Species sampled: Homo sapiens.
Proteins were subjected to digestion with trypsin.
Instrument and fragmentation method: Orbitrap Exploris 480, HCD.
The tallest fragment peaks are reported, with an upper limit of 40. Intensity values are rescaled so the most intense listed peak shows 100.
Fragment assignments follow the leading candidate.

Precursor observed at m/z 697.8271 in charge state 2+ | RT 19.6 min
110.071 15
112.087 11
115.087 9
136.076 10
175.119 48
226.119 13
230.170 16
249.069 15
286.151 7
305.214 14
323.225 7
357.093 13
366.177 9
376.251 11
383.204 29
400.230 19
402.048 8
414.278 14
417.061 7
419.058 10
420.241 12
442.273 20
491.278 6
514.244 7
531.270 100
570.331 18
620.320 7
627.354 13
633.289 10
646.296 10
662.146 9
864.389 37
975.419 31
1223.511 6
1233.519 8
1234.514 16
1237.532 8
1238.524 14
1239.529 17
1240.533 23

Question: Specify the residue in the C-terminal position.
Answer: The residue is arginine (R).

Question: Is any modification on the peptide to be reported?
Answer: Yep: a TMTpro tag on the N-terminus.

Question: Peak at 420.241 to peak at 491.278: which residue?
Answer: They sit 71.037 apart, and that matches alanine (A) (residue mass 71.037).

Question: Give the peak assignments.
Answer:
mz,ion
175.12,y1
400.23,y3
531.27,y4
646.30,y5
975.42,y8
420.24,b1
491.28,b2
620.32,b3
864.39,b5
286.15,y2-NH3
383.20,y3-NH3
514.24,y4-NH3
226.12,int(PQ)
112.09,immonium R-NH3
305.21,tag ion

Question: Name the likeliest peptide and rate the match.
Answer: [+304.2071]-DAEEDMPQR (confidence 99%)

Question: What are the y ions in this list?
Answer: y1, y3, y4, y5 and y8.